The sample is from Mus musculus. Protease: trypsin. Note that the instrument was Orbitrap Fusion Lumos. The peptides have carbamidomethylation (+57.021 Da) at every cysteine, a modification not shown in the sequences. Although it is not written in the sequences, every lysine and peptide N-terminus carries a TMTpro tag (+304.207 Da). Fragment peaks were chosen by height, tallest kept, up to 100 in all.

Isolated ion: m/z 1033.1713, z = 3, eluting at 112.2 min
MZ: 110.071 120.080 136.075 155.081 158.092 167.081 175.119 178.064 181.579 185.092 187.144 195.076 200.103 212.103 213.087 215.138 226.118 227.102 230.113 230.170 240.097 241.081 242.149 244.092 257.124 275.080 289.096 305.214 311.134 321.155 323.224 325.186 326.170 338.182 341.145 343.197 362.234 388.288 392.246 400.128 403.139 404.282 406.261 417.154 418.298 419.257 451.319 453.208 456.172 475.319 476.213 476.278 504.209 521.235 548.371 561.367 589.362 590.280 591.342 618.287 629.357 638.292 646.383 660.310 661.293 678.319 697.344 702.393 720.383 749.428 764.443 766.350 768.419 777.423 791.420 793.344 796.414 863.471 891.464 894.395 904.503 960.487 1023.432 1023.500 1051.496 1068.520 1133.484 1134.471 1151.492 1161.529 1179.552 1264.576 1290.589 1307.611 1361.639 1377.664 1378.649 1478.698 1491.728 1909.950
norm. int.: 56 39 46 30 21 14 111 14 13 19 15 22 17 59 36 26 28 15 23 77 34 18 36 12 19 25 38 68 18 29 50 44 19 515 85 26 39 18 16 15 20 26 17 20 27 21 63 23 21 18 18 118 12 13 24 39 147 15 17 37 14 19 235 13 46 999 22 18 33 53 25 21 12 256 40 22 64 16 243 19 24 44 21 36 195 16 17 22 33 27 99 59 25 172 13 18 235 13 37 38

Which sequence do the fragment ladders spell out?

The precursor ion at m/z 1033.1713 carries charge 3+, so its neutral mass is 3096.492 Da.

The y ions, taken from the C-terminus, build up from water plus a proton (19.018):
y1 175.119: +156.101 = R
y2 338.182: +163.063 = Y
y3 453.208: +115.026 = D
y? 678.319: +225.111 = perhaps P + Q (order unknown)
y? 793.344: +115.025 = D
y? 894.395: +101.051 = T
y? 1023.432: +129.037 = E
y? 1151.492: +128.060 = Q
y? 1264.576: +113.084 = L/I
y? 1377.664: +113.088 = L/I
y? 1478.698: +101.034 = T
The last y ion falls 1618.80 short of MH+, which corresponds to unidentified residues

b ladder, starting at 1.007 for a proton, read from the N-terminus:
b1 362.234: +361.227 = G with the terminal +304.21
b2 476.278: +114.044 = N
b3 589.362: +113.084 = L/I
b4 646.383: +57.021 = G
b5 777.423: +131.040 = M
b6 891.464: +114.041 = N
b7 1051.496: +160.032 = C(+57.02)
b8 1179.552: +128.056 = Q
b9 1307.611: +128.059 = Q
b10 1378.649: +71.038 = A
b11 1491.728: +113.079 = L/I

Joining the ladders at b 1491.728 and y 1478.698: 128.08 = Q

Putting the steps together: GNLGMNCQQALQTLLQETD(225.111 Da)DYR. This is not a full sequence. L stands for leucine or isoleucine, which have the same mass.

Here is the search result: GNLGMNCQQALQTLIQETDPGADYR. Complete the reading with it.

225.111 = PGA (calculated 225.111)
Total: 3096.493 Da calculated, 3096.492 Da from the precursor.

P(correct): 99%
Assigned peaks: 136.075 -> immonium Y, 155.081 -> int. PG, 158.092 -> y1-NH3, 175.119 -> y1, 185.092 -> int. DP-CO, 187.144 -> int. TL-CO, 200.103 -> int. QA, 212.103 -> int. QT-H2O, 213.087 -> int. DP, 215.138 -> int. TL, 226.118 -> int. PGA, 230.113 -> int. QT, 242.149 -> int. LQ, 244.092 -> int. GAD, 257.124 -> int. QQ, 275.080 -> int. NC, 289.096 -> int. CQ, 305.214 -> intact tag, 321.155 -> y2-NH3, 325.186 -> int. LQT-H2O, 338.182 -> y2, 341.145 -> int. DPGA, 343.197 -> int. LQT, 362.234 -> b1, 403.139 -> int. NCQ, 417.154 -> int. CQQ, 453.208 -> y3, 476.278 -> b2, 504.209 -> int. PGADY, 561.367 -> a3, 589.362 -> b3, 629.357 -> b4-NH3, 646.383 -> b4, 660.310 -> y6-H2O, 661.293 -> y6-NH3, 678.319 -> y6, 749.428 -> a5, 777.423 -> b5, 793.344 -> y7, 863.471 -> a6, 891.464 -> b6, 894.395 -> y8, 1023.432 -> y9, 1023.500 -> a7, 1051.496 -> b7, 1133.484 -> y10-H2O, 1134.471 -> y10-NH3, 1151.492 -> y10, 1179.552 -> b8, 1264.576 -> y11, 1290.589 -> b9-NH3, 1307.611 -> b9, 1377.664 -> y12, 1378.649 -> b10, 1478.698 -> y13, 1491.728 -> b11